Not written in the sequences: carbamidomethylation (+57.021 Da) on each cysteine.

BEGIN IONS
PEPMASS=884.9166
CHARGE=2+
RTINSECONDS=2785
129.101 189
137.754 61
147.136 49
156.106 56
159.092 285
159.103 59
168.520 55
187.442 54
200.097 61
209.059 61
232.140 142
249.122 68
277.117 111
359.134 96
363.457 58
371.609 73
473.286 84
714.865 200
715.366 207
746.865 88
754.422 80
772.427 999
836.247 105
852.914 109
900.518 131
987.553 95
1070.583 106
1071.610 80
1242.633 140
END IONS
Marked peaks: 232.140 y2 +GR, 473.286 y4 +LQ, 772.427 y7 +PTT, 900.518 y8 +K, 987.553 y9 +S, 746.865 y13++, 277.117 b2 +FE, 754.422 y7-H2O, 1242.633 y12-CH4SO, 714.865 y13-CH4SO++, 249.122 a2, 852.914 precursor-CH4SO++, 359.134 int(WGD), 159.092 imm W, 715.366 y13-CH4SO++ isotope
Leading candidate: FEWGDM(ox)SKPTTLQGR, 90%
Modified residues: oxidation on M6 | Calculated mass: 1767.8250 Da | Mass error: -3.6 ppm | Share of listed intensity explained: 73% | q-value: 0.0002 | Taxon: Nitrospira moscoviensis | Observed mass: 1767.819 Da

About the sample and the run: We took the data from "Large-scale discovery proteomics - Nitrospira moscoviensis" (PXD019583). Taxon: Nitrospira moscoviensis. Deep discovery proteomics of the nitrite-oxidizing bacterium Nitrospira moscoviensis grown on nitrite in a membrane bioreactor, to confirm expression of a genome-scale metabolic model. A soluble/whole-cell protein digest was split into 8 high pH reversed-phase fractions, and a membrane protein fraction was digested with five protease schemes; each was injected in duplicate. Conditions of this sample: run type: fraction series; strain: M-1; genome: NZ_CP011801.1; material: cells; medium: NOB mineral salts medium with nitrite; setting: membrane bioreactor, steady state; extract: soluble protein fraction, high pH reversed-phase fractionated; fraction: high pH fraction 7. For digestion, trypsin was used. Mass spectrometer used: Q Exactive.